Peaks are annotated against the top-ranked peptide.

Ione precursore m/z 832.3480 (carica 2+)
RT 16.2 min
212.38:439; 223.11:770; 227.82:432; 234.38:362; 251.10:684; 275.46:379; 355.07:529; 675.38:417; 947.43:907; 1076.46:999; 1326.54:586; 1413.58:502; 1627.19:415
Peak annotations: 947.43 -> y8 | 1076.46 -> y9 | 1326.54 -> y11 | 1413.58 -> y12 | 251.10 -> b2 | 223.11 -> a2
Proposed peptide: SYSSYENQNDDVSR
Confidence: high
Modifications: none | Elemental formula: C67H98N20O30 | Intensity explained: 60% | Residues whose order the peaks leave open: S1-Y2, S4-Y5, N7-R14

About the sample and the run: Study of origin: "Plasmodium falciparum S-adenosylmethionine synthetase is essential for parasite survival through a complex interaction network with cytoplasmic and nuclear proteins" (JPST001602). The sample: organism: Plasmodium falciparum; strain: NF54; extract: streptavidin pull-down of biotinylated proteins; method: nanoLC-MS/MS Orbitrap Exploris 480 DDA positive mode. The protease used was trypsin. Fragmentation used: HCD.